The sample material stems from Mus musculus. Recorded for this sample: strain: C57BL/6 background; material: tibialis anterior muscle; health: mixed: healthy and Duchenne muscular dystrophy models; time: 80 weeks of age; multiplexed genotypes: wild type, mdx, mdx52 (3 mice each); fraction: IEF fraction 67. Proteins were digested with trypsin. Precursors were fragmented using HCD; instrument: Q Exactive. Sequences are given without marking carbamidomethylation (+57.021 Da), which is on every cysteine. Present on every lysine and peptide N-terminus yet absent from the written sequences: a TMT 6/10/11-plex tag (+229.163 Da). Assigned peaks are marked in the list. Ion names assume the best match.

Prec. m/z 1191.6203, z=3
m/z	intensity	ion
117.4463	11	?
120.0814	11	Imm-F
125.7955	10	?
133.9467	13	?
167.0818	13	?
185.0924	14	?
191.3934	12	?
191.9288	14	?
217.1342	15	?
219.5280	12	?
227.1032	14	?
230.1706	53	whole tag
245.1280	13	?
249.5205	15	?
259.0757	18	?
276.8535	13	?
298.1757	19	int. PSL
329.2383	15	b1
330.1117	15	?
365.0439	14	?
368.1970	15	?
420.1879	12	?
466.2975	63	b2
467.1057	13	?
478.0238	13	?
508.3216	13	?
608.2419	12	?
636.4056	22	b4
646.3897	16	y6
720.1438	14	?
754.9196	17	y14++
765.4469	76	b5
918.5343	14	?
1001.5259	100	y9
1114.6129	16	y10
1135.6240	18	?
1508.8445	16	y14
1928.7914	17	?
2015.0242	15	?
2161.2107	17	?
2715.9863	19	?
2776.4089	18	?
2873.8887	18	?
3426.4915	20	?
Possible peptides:
1) VHGLEPCTPSPFPTM(ox)APPPSLLPEESLLSAR [very likely, 90%]
PTMs: oxidation on M15; Matched intensity: 48%; Bond coverage: 8 of 30; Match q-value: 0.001; Protein match: Carbohydrate-responsive element-binding protein (Mlxipl, Q99MZ3); Location: 409-439; Organism: Mus musculus; Observed mass: 3571.839 Da